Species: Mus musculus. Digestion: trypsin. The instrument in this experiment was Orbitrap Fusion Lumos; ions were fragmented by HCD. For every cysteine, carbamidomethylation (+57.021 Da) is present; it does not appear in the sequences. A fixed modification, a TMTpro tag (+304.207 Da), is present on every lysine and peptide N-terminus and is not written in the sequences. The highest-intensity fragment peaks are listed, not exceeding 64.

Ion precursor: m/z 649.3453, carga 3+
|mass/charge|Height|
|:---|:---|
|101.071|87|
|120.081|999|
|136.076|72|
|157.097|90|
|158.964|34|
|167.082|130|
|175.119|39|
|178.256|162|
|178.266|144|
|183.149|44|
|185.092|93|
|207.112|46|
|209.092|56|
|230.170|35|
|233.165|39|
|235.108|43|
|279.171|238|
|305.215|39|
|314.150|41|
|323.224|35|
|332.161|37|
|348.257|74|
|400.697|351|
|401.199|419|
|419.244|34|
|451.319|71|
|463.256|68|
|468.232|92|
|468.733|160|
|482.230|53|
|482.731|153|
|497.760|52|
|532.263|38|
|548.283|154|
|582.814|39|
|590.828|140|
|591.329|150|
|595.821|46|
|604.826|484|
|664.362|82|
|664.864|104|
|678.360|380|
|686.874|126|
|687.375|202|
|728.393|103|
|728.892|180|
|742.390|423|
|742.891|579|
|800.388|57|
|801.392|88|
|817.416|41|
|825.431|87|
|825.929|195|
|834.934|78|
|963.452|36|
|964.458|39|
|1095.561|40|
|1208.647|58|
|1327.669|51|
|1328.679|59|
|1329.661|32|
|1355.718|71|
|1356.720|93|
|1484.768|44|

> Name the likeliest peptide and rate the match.
- FRCPETLFQPSFI 99%

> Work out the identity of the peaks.
279.171 → y_2
463.256 → y_4
497.760 → b_5^2
1095.561 → b_6
548.283 → b_6^2
1208.647 → b_7
604.826 → b_7^2
1355.718 → b_8
678.360 → b_8^2
742.390 → b_9^2
595.821 → b_7-H2O^2
825.431 → b_11-H2O^2
314.150 → internal-PSF-H2O
332.161 → internal-PSF
101.071 → immonium Q
120.081 → immonium F
305.215 → tag ion
742.891 → b_9^2+i
1356.720 → b_8+i

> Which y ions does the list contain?
y2 and y4.

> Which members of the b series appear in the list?
b5, b6, b7, b8 and b9.

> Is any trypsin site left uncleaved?
1 missed, following R2.